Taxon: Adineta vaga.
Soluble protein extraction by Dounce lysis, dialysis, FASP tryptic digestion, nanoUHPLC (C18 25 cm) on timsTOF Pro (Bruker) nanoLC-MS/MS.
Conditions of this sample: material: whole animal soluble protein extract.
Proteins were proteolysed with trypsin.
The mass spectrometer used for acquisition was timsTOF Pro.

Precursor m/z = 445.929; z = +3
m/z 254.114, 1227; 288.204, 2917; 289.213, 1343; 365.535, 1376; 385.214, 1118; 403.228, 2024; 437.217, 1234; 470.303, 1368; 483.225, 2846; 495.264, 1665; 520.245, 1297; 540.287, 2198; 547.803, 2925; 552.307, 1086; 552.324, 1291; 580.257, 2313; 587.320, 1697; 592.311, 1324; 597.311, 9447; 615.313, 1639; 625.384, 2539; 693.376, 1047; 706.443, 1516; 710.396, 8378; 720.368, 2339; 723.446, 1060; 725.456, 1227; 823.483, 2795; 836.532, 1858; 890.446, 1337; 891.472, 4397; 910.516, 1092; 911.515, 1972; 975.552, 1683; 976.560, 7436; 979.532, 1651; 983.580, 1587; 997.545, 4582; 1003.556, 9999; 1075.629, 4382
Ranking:
  KLPSSLLGHDLR (confidence 0.99)
PTMs: none; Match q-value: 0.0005; Measured neutral mass: 1334.765 Da; Order not shown by the fragments: K1-L2, L11-R12
Fragment ions:
288.204 → y2
403.228 → y3
540.287 → y4
597.311 → y5
710.396 → y6
823.483 → y7
910.516 → y8
997.545 → y9
547.803 → y10²⁺
365.535 → y10³⁺
693.376 → y6-NH3
979.532 → y9-H2O